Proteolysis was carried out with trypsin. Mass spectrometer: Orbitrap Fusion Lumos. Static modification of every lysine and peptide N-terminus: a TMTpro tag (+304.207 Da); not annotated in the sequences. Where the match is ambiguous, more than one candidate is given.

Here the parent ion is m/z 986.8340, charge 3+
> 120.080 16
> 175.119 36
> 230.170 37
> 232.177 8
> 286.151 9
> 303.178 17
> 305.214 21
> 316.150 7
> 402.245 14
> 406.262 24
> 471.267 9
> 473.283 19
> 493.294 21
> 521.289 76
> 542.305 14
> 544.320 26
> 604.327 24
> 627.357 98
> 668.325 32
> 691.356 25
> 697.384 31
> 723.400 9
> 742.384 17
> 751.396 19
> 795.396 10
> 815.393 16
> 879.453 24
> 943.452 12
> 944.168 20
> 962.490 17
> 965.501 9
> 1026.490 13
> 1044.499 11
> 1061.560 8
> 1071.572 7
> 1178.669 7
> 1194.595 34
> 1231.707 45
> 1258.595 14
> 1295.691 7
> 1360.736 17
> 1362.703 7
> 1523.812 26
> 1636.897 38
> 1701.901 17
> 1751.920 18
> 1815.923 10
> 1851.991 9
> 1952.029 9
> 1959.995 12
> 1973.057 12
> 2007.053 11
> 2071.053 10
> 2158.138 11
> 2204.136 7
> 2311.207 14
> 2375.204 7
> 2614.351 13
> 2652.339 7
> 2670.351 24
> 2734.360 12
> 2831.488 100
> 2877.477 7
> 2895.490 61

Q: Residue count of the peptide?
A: The peptide has 20 residues.

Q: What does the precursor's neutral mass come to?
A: Evaluating 3 × (m/z − 1.00728) gives 2957.480 Da.

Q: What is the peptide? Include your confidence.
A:
1) TDM[Oxidation]FQTVDLYEGKDM[Oxidation]AAVQR (99%)

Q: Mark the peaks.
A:
y1: 175.119
y2: 303.178
y3: 402.245
y4: 473.283
y5: 544.320
y6: 691.356
y13: 1815.923
b1: 406.262
b2: 521.289
b3: 668.325
b4: 815.393
b5: 943.452
b6: 1044.499
b8: 1258.595
y2-NH3: 286.151
y6-CH4SO: 627.357
y7-CH4SO: 742.384
y9-CH4SO: 1231.707
y11-CH4SO: 1523.812
y12-CH4SO: 1636.897
y13-CH4SO: 1751.920
y15-CH4SO: 1952.029
b3-CH4SO: 604.327
b4-CH4SO: 751.396
b5-CH4SO: 879.453
b6-H2O: 1026.490
b8-CH4SO: 1194.595
b14-CH4SO: 2204.136
a2: 493.294
prec-CH4SO^3: 965.501
int. TVD: 316.150
F immonium: 120.080
tag ion: 305.214

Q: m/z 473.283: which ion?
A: The peak at m/z 473.283 belongs to y4, i.e. the last 4 residues (AVQR), charge 1+.

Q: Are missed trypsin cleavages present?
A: Missed cleavage count: 1; located after K13.

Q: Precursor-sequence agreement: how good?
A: Theoretical m/z = 986.8326, thus error = +1.4 ppm.

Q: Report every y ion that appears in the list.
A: y1, y2, y3, y4, y5, y6 and y13.